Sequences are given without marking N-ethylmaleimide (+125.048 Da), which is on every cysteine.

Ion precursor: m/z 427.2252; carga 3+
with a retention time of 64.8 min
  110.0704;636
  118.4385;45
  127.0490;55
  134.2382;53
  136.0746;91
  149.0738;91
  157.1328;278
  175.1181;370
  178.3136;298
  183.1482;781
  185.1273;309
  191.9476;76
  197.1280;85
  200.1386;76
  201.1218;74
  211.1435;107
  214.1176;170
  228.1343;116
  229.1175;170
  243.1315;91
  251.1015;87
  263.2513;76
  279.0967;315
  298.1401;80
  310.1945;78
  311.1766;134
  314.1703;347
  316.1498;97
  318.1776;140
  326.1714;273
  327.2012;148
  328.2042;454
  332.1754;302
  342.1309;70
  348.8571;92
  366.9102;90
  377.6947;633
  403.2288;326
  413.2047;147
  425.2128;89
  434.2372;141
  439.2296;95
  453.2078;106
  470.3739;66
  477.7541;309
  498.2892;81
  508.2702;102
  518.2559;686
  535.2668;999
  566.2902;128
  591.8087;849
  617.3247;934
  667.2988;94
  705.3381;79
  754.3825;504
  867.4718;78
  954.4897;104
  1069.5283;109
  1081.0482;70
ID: PIDSLHVDLDR [0.99]
Elemental formula: C55H90N16O19
Mass error: -2.4 ppm
Explained intensity: 67%
Cleavages seen: 9 of 10
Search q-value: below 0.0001
Measured neutral mass: 1278.654 Da
Matched peaks:
175.1181  y1
403.2288  y3
518.2559  y4
617.3247  y5
754.3825  y6
377.6947  y6 2+
867.4718  y7
434.2372  y7 2+
954.4897  y8
477.7541  y8 2+
1069.5283  y9
535.2668  y9 2+
591.8087  y10 2+
211.1435  b2
326.1714  b3
413.2047  b4
332.1754  b6 2+
439.2296  b8 2+
508.2702  b5-H2O
183.1482  a2
201.1218  internal-SL
229.1175  internal-ID
298.1401  internal-IDS-H2O
316.1498  internal-IDS
453.2078  internal-DSLH
110.0704  imm(H)

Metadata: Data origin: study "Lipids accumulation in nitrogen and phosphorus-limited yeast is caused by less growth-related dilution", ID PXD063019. The study's record names Yarrowia lipolytica and Rhodotorula toruloides. Recorded for this sample: strain: IFO0880; material: cells; method: label-free data-dependent acquisition, Orbitrap Fusion Lumos. Proteolysis was carried out with trypsin. The fragmentation method was HCD.